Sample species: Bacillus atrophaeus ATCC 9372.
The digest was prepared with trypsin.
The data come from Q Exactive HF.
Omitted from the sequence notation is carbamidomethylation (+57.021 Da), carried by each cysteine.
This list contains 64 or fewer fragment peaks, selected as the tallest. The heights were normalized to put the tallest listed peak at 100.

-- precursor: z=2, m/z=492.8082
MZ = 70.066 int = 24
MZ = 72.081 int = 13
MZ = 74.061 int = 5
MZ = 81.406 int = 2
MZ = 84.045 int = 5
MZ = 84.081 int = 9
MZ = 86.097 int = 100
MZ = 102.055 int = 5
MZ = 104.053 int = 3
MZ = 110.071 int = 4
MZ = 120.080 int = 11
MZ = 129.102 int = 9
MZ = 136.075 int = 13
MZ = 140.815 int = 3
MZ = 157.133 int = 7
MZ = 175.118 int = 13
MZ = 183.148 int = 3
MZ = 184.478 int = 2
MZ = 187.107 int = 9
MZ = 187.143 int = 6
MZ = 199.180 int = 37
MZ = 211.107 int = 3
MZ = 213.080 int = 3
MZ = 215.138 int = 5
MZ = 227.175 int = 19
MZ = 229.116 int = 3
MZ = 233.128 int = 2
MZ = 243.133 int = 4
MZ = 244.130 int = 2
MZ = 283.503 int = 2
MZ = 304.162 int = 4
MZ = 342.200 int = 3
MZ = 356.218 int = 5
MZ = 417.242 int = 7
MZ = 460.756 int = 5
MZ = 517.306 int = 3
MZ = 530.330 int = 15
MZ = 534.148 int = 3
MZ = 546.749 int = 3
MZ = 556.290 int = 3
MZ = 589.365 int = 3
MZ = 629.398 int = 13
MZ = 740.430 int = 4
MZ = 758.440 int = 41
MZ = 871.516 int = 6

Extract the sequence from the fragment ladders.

The precursor, m/z 492.8082 with charge state 2+, has neutral mass 983.602 Da.

Take water plus a proton (19.018) as the start and read the y series from the C-terminus:
y1 175.118: +156.100 = R
y2 304.162: +129.044 = E
y3 417.242: +113.080 = L/I
y4 530.330: +113.088 = L/I
y5 629.398: +99.068 = V
y6 758.440: +129.042 = E
y7 871.516: +113.076 = L/I
The last y ion falls 113.09 short of MH+, which corresponds to L/I

b ladder, starting at 1.007 for a proton, read from the N-terminus:
b2 227.175: +226.168 = a gap consistent with L/I + L/I
b3 356.218: +129.043 = E

The matching peptide is LLEVLLER; 983.602 Da is its calculated mass. The steps do not tell L from I, so the letters chosen there are not shown by the ladders.

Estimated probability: 0.99
Annotation: 86.10 = imm. L/I, 758.44 = y6, 199.18 = a2, 227.18 = b2, 530.33 = y4, 629.40 = y5, 72.08 = imm. V, 175.12 = y1, 417.24 = y3, 871.52 = y7, 84.05 = imm. E-H2O, 356.22 = b3, 215.14 = int. LE-CO, 102.06 = imm. E, 243.13 = int. LE, 740.43 = y6-H2O, 304.16 = y2, 342.20 = int. LEV